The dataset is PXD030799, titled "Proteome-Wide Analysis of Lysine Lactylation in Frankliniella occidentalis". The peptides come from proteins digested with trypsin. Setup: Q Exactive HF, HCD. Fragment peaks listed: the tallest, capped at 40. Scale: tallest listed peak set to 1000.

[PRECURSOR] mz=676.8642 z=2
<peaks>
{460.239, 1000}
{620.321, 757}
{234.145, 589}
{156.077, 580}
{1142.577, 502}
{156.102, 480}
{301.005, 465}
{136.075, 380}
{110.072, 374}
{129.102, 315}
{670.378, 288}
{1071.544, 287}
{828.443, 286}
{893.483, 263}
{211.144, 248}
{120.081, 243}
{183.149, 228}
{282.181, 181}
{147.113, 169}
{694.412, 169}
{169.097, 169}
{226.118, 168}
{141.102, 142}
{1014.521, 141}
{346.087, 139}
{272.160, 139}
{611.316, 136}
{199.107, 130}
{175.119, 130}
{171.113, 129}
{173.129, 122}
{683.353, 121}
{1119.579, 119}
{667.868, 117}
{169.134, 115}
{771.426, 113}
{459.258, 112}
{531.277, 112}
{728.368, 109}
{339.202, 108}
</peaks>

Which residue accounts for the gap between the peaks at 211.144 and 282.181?
A gap of 71.037 fits alanine (A), residue mass 71.037.

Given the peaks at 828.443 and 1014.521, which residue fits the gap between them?
Spacing 186.078 -> tryptophan (W), residue mass 186.079.

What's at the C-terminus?
K, lysine.

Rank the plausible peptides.
LPAGWGTPIPESK, 0.99

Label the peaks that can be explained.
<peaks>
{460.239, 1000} [y4]
{620.321, 757} [y12++]
{234.145, 589} [y2]
{156.077, 580} [none]
{1142.577, 502} [y11]
{156.102, 480} [none]
{301.005, 465} [none]
{136.075, 380} [none]
{110.072, 374} [none]
{129.102, 315} [y1-H2O]
{670.378, 288} [y6]
{1071.544, 287} [y10]
{828.443, 286} [y8]
{893.483, 263} [b9]
{211.144, 248} [b2]
{120.081, 243} [none]
{183.149, 228} [a2]
{282.181, 181} [b3]
{147.113, 169} [y1]
{694.412, 169} [none]
{169.097, 169} [internal PA]
{226.118, 168} [internal PAG]
{141.102, 142} [internal PA-CO]
{1014.521, 141} [y9]
{346.087, 139} [none]
{272.160, 139} [none]
{611.316, 136} [y12-H2O++]
{199.107, 130} [internal TP]
{175.119, 130} [none]
{171.113, 129} [internal TP-CO]
{173.129, 122} [none]
{683.353, 121} [b7]
{1119.579, 119} [b11]
{667.868, 117} [none]
{169.134, 115} [none]
{771.426, 113} [y7]
{459.258, 112} [none]
{531.277, 112} [none]
{728.368, 109} [none]
{339.202, 108} [b4]
</peaks>

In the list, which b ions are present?
b2, b3, b4, b7, b9 and b11.

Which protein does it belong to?
Vitellogenin-A1-like (LOC127748945, A0A9C6WWE8, Frankliniella occidentalis), residues 80 to 92.

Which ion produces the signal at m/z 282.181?
m/z 282.181 is assigned as b3, that is, the first 3 residues (LPA), charge 1+.